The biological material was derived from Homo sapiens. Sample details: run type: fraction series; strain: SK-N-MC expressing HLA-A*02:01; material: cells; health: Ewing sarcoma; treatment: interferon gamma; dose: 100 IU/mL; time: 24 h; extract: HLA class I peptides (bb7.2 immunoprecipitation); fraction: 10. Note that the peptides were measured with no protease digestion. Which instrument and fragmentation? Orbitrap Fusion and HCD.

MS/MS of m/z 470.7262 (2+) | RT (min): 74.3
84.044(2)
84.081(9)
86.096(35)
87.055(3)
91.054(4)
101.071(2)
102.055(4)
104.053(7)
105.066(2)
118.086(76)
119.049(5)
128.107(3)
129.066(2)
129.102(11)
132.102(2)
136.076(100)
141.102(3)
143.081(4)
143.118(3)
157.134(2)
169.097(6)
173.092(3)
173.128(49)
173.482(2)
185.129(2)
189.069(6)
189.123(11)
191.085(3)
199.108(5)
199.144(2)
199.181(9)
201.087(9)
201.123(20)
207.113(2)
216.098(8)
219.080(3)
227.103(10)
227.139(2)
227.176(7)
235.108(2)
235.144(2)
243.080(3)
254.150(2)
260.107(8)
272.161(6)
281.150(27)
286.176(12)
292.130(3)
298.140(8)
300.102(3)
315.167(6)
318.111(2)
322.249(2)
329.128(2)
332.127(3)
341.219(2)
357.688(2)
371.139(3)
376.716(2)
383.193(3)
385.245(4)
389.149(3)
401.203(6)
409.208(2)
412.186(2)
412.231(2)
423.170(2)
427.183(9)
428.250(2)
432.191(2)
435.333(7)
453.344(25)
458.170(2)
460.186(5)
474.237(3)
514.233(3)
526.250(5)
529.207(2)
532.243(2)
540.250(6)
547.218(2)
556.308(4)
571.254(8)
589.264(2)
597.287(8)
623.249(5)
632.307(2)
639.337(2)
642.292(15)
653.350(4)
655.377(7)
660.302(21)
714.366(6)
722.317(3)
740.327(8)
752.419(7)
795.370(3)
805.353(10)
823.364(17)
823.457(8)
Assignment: SIAEMGAYV
Confidence in the match: 0.99
Modified residues: none; Chemical formula: C41H65N9O14S; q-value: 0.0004
Annotated peaks: 118.086 = y1; 281.150 = y2; 409.208 = y4; 540.250 = y5; 740.327 = y7; 201.123 = b2; 272.161 = b3; 401.203 = b4; 532.243 = b5; 589.264 = b6; 660.302 = b7; 823.364 = b8; 722.317 = y7-H2O; 254.150 = b3-H2O; 383.193 = b4-H2O; 514.233 = b5-H2O; 571.254 = b6-H2O; 642.292 = b7-H2O; 805.353 = b8-H2O; 173.128 = a2; 632.307 = a7; 795.370 = a8; 101.071 = int. GA-CO; 129.066 = int. GA; 157.134 = int. IA-CO; 173.092 = int. AE-CO; 185.129 = int. IA; 189.069 = int. MG; 201.087 = int. AE; 207.113 = int. AY-CO; 235.108 = int. AY; 260.107 = int. MGA; 292.130 = int. GAY; 300.102 = int. EMG-H2O; 318.111 = int. EMG; 332.127 = int. AEM; 389.149 = int. AEMG; 423.170 = int. MGAY; 84.044 = immonium E-H2O; 86.096 = immonium L/I; 102.055 = immonium E; 104.053 = immonium M; 136.076 = immonium Y